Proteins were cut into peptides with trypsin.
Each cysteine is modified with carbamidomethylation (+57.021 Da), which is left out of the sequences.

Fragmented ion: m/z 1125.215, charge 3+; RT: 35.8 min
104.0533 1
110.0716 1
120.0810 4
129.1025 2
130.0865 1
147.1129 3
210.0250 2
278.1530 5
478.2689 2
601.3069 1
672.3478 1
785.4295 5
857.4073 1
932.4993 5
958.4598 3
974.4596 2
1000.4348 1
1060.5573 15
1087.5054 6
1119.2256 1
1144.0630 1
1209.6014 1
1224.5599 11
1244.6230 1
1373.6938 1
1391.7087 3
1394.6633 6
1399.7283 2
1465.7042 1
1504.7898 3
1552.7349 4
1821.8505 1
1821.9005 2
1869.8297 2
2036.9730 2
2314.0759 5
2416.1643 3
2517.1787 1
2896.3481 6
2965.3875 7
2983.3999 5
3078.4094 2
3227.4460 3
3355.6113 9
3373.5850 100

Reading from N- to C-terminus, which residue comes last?
K (lysine).

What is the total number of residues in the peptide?
30 residues.

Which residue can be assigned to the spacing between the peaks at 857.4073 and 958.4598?
Observed 101.0525, residue mass 101.0477, matched to threonine (T).

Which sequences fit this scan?
FRAPEALFQPSFLGMESAGIHETTYN[+0.9840]SIMK
Est. probability: 95%
Close rivals: -

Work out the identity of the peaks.
immonium M 104.05
immonium H 110.07
immonium F 120.08
y1-H2O 129.10
y1-NH3 130.09
y1 147.11
y2 278.15
y4 478.27
b5 601.31
b6 672.35
b7 785.43
y7 857.41
b8 932.50
y8 958.46
b9 1060.56
y9 1087.51
parent-H2O+++ 1119.23
b21++ 1144.06
y10 1224.56
b11 1244.62
b12-H2O 1373.69
b12 1391.71
y12 1394.66
y13 1465.70
b13 1504.79
y14 1552.73
b16 1821.90
y17 1869.83
b19 2036.97
y21 2314.08
b22 2416.16
b26 2896.35
b27-H2O 2965.39
b27 2983.40